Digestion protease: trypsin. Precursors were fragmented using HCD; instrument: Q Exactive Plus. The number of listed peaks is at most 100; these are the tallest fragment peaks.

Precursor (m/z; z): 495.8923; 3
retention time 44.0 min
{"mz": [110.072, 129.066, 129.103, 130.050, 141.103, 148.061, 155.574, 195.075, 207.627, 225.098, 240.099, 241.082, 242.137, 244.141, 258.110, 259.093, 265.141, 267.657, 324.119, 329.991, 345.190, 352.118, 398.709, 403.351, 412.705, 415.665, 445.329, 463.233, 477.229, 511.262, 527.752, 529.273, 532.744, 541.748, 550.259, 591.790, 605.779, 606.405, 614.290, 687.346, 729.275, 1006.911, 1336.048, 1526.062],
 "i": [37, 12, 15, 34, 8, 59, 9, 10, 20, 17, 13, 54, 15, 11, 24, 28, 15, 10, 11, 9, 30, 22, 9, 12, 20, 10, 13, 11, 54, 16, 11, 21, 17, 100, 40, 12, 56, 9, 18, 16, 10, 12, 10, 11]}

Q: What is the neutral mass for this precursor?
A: 1484.655 Da, calculated as (m/z − 1.00728) × 3.

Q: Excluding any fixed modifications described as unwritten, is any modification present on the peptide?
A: None.

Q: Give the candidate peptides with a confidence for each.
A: SRTPSASHEEQQE
Chance of being right: 99%
Runners-up: none found

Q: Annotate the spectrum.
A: 148.061 = y1+ +E, 244.141 = b2+ +SR, 345.190 = b3+ +T, 529.273 = b5+ +PS, 265.141 = b5++, 687.346 = b7+ +AS, 412.705 = b8++ +H, 477.229 = b9++ +E, 541.748 = b10++ +E, 605.779 = b11++ +Q, 130.050 = y1-H2O+, 258.110 = y2-H2O+, 259.093 = y2-NH3+, 511.262 = b5-H2O+, 532.744 = b10-H2O++, 225.098 = SH internal, 110.072 = H immonium

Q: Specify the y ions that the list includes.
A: y1.

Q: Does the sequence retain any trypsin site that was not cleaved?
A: Missed after R2; count 1.

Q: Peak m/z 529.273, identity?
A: Identity of m/z 529.273: b5+ - the first 5 residues (SRTPS), charge 1+.

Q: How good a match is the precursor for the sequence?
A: Compared with the calculated m/z (495.8903), the error amounts to +4.0 ppm.